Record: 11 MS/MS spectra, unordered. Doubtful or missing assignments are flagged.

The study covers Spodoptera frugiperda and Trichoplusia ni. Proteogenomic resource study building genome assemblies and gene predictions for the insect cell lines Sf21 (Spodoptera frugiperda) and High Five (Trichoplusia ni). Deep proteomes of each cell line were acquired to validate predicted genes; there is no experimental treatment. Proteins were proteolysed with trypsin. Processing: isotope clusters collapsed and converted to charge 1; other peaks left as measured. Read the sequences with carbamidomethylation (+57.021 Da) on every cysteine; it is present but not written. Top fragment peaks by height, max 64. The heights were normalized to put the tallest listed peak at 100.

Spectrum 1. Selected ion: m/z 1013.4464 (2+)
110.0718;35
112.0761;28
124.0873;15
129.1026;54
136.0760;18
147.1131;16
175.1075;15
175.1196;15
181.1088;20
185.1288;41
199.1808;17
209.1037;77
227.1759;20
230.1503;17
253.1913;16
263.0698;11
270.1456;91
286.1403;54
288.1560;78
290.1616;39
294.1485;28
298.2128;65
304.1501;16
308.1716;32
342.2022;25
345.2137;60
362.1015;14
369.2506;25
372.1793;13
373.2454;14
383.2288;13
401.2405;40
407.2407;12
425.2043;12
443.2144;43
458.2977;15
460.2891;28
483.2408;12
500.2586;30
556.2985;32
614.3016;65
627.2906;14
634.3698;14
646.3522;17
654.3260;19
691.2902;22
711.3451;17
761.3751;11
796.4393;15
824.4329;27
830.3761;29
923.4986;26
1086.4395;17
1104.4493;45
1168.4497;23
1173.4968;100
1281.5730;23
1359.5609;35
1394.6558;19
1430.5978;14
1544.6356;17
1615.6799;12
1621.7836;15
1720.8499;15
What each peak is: none made
Possible identities: no confident match
Measured neutral mass: 2024.878 Da

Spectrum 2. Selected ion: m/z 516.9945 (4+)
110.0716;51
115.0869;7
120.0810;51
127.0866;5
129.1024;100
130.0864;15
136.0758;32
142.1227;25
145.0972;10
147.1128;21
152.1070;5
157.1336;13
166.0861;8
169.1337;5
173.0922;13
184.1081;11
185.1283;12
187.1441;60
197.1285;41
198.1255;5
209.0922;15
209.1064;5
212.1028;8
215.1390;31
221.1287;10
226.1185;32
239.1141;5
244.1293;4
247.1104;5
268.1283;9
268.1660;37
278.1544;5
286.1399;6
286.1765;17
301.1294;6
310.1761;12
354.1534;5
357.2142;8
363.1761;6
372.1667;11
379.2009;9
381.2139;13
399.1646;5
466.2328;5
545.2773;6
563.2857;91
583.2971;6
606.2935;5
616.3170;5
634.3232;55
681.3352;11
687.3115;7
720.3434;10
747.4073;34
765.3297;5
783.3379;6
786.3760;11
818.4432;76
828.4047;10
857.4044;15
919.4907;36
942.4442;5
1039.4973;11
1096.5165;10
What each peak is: y1 147.1128, y2 278.1544, y3 379.2009, y4 466.2328, y13 2+ 786.3760, y1-H2O 129.1024, y1-NH3 130.0864, y7-NH3 2+ 399.1646
Possible identities:
  [-17.0265]-QRPERKEWASSTCSTMK, 0.90
Mods: cyclisation to pyroglutamate on the N-terminus
Bonds covered: 5 of 16
Protein's organism: Trichoplusia ni
Measured neutral mass: 2063.949 Da
Order not fixed by the main ion series: Q1-E4, R5-C13
Probably co-isolated: DKPQHTFNGPNFYHAYK/4 at m/z 516.75, with b2 244.1293, y2 310.1761, y3 381.2139, y5 681.3352, y6 828.4047, y7 942.4442, y8 1039.4973, y9 1096.5165

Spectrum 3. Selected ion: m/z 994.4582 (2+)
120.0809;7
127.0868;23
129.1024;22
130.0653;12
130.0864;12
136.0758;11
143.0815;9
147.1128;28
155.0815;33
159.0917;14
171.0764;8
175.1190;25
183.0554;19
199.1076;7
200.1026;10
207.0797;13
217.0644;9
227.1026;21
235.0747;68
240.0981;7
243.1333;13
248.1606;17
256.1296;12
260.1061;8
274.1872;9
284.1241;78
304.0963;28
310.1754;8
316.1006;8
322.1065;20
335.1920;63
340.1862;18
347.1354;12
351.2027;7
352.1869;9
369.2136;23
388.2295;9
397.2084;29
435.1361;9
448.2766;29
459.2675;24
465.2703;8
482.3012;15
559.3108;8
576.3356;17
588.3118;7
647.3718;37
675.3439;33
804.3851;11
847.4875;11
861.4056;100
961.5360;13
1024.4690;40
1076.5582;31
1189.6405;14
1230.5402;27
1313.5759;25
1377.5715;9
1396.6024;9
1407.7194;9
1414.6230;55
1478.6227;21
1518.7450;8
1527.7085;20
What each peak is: none made
Possible identities: no peptide assigned
Measured neutral mass: 1986.902 Da

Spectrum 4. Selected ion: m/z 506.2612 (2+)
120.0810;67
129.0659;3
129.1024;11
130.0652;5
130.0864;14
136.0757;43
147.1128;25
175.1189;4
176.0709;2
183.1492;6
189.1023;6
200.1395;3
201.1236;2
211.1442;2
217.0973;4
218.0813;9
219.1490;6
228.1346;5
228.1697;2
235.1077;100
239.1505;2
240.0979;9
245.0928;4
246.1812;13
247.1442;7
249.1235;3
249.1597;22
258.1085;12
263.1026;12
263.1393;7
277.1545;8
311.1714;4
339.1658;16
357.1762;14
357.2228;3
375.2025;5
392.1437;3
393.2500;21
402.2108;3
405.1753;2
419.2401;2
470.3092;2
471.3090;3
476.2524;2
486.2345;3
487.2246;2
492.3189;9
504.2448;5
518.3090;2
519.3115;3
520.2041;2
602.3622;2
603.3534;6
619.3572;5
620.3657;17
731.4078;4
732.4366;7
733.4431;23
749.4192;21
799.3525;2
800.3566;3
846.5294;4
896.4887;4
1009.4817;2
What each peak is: none made
Possible identities: no confident match
Measured neutral mass: 1010.508 Da

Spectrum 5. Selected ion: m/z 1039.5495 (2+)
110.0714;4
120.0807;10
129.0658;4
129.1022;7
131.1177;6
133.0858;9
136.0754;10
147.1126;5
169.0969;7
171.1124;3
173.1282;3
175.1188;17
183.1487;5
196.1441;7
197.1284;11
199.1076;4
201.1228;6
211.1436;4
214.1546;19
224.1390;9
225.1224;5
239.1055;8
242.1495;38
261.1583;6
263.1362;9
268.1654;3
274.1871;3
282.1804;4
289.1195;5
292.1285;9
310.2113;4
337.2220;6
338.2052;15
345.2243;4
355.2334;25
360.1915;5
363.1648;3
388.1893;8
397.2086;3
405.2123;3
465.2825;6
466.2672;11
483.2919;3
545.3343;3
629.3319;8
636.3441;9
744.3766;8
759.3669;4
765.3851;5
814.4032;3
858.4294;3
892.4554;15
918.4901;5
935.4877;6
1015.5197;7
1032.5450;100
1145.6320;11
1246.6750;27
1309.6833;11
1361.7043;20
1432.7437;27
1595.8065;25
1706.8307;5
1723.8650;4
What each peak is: y1 147.1126, y2 261.1583, y13 1595.8065, y14 1723.8650, b2 242.1495, b3 355.2334, b4 483.2919, y1-H2O 129.1022, y14-NH3 1706.8307, b2-H2O 224.1390, b2-NH3 225.1224, b3-H2O 337.2220, b3-NH3 338.2052, b4-H2O 465.2825, b4-NH3 466.2672, a2 214.1546, immonium F 120.0807
Possible identities:
  QLLQENISFDEMLKKNK, 0.85
Mods: none
Bonds covered: 5 of 16
Measured neutral mass: 2077.084 Da
Order not fixed by the main ion series: Q1-L2, E5-K15

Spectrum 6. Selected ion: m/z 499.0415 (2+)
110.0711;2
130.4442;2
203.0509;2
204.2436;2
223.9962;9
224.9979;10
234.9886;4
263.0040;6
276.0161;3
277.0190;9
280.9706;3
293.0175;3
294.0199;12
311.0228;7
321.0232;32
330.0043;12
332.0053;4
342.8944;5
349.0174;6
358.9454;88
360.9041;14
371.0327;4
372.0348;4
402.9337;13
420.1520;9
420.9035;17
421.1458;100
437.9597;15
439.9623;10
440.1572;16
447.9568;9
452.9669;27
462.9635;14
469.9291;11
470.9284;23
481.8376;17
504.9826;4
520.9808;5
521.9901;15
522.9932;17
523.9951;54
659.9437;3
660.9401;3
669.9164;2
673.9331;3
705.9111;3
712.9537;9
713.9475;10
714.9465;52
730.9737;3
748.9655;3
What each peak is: none made
Possible identities: none found
Measured neutral mass: 996.068 Da

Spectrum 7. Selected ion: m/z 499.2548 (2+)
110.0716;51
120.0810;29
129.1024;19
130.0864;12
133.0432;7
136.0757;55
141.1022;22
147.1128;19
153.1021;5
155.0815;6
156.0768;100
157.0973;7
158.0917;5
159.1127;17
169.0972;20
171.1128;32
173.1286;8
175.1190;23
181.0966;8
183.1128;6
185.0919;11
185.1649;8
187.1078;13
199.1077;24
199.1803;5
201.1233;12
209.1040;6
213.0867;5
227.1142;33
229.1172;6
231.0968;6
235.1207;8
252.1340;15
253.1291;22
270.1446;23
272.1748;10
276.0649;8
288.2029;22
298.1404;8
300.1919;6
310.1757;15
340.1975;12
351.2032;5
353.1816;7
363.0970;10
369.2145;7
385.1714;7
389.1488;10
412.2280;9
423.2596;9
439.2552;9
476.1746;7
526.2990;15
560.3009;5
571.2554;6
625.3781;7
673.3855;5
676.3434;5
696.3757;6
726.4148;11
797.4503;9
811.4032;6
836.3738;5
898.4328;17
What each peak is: y1 147.1128, y2 310.1757, y3 423.2596, y5 696.3757, y6 811.4032, y7 898.4328, b2 187.1078, y1-H2O 129.1024, y1-NH3 130.0864, b2-H2O 169.0972, a2 159.1127, SDC internal 363.0970, DCL internal 389.1488, immonium C(cam) 133.0432, immonium Y 136.0757
Possible identities:
  VSDCLLYK, 0.95
Mods: only the fixed ones
Bonds covered: 6 of 7
Measured neutral mass: 996.495 Da
Order not fixed by the main ion series: C4-L5

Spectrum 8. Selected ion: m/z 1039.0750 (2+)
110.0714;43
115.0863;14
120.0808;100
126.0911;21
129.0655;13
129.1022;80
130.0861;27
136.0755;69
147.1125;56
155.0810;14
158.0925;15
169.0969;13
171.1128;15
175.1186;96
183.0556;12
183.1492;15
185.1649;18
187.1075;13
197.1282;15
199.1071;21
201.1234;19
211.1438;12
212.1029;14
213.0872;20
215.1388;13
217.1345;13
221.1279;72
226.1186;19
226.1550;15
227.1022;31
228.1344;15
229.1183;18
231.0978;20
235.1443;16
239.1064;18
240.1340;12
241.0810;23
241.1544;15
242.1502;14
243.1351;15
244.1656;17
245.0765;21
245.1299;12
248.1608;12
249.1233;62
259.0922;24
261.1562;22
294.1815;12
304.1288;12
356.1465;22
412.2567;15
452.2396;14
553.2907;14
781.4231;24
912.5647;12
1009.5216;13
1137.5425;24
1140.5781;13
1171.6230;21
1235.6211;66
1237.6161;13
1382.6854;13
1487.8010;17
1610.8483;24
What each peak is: none made
Possible identities: no peptide assigned
Measured neutral mass: 2076.135 Da

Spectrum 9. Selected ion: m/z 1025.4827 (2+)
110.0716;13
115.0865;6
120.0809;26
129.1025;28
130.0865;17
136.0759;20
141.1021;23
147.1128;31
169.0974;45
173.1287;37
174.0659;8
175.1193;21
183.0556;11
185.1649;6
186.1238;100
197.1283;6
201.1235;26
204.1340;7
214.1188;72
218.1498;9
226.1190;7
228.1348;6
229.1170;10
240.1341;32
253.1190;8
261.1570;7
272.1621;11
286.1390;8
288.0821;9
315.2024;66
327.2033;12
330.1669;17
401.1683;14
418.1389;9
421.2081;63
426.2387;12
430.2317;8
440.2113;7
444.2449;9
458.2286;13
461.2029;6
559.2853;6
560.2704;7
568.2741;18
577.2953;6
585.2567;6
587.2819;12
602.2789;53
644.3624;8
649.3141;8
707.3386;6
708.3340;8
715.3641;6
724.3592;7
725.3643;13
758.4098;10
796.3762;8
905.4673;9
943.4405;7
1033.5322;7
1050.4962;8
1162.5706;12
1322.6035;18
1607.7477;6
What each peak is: none made
Possible identities: unknown
Measured neutral mass: 2048.951 Da

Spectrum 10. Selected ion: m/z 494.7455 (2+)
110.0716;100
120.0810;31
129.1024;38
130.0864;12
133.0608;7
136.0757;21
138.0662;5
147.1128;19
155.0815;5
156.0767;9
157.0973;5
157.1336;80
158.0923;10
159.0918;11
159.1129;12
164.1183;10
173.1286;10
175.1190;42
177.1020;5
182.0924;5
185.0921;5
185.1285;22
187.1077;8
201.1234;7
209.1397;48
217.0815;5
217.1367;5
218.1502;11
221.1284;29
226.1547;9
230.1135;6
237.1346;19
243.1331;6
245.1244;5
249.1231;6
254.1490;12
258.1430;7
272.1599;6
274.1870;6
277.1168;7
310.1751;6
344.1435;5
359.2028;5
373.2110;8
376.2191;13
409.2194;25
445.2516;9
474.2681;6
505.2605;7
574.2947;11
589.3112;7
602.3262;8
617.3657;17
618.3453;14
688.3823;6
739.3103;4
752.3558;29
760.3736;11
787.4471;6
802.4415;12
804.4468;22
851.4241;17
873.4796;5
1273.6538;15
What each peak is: y1 175.1190, y3 409.2194, y6 752.3558, y7 851.4241, b2 237.1346, y1-NH3 158.0923, y2-NH3 245.1244, a2 209.1397, DLD internal 344.1435, immonium H 110.0716, immonium F 120.0810
Possible identities:
  HVDLDFSR, 0.70
Measured neutral mass: 987.476 Da

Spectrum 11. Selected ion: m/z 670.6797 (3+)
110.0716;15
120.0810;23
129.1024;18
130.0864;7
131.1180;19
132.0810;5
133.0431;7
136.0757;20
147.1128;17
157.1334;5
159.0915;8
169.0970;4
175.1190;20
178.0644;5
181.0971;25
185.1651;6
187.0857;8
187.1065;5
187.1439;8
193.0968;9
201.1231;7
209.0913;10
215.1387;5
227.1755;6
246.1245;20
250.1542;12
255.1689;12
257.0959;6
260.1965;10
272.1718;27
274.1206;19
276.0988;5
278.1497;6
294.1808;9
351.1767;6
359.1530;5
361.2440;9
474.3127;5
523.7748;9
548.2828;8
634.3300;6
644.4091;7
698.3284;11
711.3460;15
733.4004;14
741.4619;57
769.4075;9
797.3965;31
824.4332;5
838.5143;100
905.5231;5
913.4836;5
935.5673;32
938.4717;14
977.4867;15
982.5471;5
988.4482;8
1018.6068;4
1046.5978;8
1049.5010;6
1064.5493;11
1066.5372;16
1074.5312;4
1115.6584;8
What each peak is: none made
Possible identities: no reliable match
Measured neutral mass: 2009.017 Da